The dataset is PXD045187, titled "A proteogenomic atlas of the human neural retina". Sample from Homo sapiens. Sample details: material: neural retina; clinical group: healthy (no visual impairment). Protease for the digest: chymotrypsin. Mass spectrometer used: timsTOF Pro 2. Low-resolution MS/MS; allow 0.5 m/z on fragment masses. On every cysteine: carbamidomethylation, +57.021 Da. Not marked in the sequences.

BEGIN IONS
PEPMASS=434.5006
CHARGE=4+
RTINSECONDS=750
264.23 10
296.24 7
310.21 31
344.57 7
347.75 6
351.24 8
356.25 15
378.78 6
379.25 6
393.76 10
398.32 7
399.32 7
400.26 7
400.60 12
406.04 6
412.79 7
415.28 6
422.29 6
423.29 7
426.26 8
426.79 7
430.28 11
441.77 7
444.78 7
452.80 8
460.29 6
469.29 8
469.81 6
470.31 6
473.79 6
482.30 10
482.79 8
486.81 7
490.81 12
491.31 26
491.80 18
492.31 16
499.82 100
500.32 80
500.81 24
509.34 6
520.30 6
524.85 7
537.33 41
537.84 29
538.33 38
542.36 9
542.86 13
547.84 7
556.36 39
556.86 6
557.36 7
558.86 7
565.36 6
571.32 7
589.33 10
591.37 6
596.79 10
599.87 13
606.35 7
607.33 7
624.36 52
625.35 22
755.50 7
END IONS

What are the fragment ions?
m/z 310.21: y2 +KY
m/z 423.29: y3 +I
m/z 537.33: y4 +N
m/z 624.36: y5 +S
m/z 398.32: b3 +RIK
m/z 755.50: b6 +KTQ
m/z 499.82: b8 2+ +DQ
m/z 556.36: b9 2+ +I
m/z 599.87: b10 2+ +S
m/z 400.60: b10 3+
m/z 606.35: y5-H2O
m/z 490.81: y8 2+ or b8-H2O 2+
m/z 430.28: parent-H2O 4+
m/z 625.35: y5 iso1

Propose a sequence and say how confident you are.
RIKKTQDQISNIKY
Estimated confidence: 99%

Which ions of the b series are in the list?
b3, b6, b8, b9 and b10.

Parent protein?
LIM and SH3 domain protein 1 (LASP1, Q14847), residues 109 to 122.

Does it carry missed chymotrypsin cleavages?
No.

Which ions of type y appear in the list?
y2, y3, y4 and y5.